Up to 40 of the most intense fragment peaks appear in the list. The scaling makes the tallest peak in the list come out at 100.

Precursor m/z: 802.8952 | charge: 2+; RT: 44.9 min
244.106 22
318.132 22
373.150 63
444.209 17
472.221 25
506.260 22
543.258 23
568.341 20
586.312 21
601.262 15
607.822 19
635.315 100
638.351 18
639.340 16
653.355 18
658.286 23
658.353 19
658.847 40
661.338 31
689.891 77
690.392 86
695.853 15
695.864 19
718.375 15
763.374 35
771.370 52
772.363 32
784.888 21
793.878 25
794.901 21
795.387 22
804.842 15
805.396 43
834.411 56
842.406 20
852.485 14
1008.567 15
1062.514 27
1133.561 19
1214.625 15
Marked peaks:
y5: 635.315
y6: 763.374
y7: 834.411
y9: 1062.514
y10: 1133.561
b2: 244.106
b3: 373.150
b4: 472.221
b5: 543.258
b6: 658.286
b7: 771.370
b8: 842.406
y11-H2O: 1214.625
precursor-H2O(2+): 793.878
Ranked matches:
- GWEVADIAQPEYAR (confidence 99%)
Molecular formula: C72H105N19O23; Monoisotopic mass: 1603.7631 Da; Share of listed intensity explained: 43%; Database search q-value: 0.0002; From protein: Valine--tRNA ligase (valS, A0A5C6LHJ0); Protein positions: 597-610; Protein's organism: Phocaeicola dorei; Precursor neutral mass: 1603.776 Da; Order not shown by the fragments: G1-W2, P10-R14

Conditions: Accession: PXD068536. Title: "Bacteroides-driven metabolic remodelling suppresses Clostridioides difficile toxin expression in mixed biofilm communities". Biological source: Phocaeicola dorei CL02T00C15. The proteins were cleaved with trypsin. Instrument: timsTOF Pro.